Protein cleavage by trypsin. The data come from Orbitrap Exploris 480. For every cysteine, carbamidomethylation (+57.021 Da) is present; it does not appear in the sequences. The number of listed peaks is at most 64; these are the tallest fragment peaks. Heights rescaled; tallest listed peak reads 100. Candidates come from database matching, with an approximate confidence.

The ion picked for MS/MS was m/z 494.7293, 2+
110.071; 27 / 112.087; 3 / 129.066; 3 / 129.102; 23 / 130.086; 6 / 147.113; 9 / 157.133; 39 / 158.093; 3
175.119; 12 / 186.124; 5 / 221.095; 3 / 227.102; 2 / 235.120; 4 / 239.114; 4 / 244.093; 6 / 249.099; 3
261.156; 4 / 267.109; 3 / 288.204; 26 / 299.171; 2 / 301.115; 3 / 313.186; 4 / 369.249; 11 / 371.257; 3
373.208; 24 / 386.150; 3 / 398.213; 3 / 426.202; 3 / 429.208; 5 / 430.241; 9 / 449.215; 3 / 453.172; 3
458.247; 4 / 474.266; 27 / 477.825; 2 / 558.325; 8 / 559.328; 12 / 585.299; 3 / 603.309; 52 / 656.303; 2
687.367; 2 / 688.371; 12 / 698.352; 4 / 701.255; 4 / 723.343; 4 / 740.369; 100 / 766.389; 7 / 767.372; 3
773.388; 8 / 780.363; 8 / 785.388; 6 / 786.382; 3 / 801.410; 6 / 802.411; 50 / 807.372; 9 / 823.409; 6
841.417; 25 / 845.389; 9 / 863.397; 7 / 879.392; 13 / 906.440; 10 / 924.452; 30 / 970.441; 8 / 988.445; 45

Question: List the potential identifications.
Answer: M(+15.99)THEGEIR
ID confidence: firm, 99%

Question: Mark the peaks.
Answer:
H immonium: 110.071
R-NH3 immonium: 112.087
y1-NH3: 158.093
y1: 175.119
a2: 221.095
y2: 288.204
b3: 386.150
internal-HEGE: 453.172
y4: 474.266
y5-H2O: 585.299
y5: 603.309
b6: 701.255
y6-NH3: 723.343
y6: 740.369
y7-H2O: 823.409
y7: 841.417

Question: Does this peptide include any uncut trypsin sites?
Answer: Zero missed sites.

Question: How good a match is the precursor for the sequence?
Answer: Error in ppm: -0.3 (calculated m/z 494.7295).